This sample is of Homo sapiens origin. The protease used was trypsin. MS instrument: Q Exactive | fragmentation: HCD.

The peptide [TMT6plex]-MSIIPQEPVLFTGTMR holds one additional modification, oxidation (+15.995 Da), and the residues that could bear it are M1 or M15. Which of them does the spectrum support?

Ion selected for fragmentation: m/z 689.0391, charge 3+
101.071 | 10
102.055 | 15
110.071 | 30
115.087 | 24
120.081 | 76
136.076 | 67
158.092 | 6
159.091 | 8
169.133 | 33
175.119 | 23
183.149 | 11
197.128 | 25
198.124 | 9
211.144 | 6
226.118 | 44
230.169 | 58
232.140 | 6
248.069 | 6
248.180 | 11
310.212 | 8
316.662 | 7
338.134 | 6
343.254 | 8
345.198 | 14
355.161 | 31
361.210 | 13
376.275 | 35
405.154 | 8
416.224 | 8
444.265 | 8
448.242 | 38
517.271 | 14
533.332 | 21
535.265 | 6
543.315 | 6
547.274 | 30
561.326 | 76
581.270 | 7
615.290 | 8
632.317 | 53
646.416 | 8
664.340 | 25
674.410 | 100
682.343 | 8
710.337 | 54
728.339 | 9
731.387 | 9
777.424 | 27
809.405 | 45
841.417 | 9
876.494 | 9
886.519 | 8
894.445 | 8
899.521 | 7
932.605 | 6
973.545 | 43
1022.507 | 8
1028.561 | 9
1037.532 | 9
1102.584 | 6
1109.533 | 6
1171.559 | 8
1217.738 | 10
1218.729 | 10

The position is M15, as in [TMT6plex]-MSIIPQEPVLFTGTM[Oxidation]R. The ions b2 at 448.242, b3 at 561.326 and b4 at 674.410 fit M15 and not M1.

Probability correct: 0.99
Annotation: Q immonium 101.071, E immonium 102.055, F immonium 120.081, y1-NH3 158.092, y1 175.119, whole tag 230.169, internal PVL 310.212, internal PQE 355.161, b1 361.210, y4-CH4SO 416.224, b2 448.242, y5-CH4SO 517.271, a3 533.332, b3-H2O 543.315, b3 561.326, y5 581.270, a4 646.416, y6-CH4SO 664.340, b4 674.410, y6 728.339, y7-CH4SO 777.424, y7 841.417, y8-CH4SO 876.494, b6 899.521, y9-CH4SO 973.545, b7 1028.561, y10-CH4SO 1102.584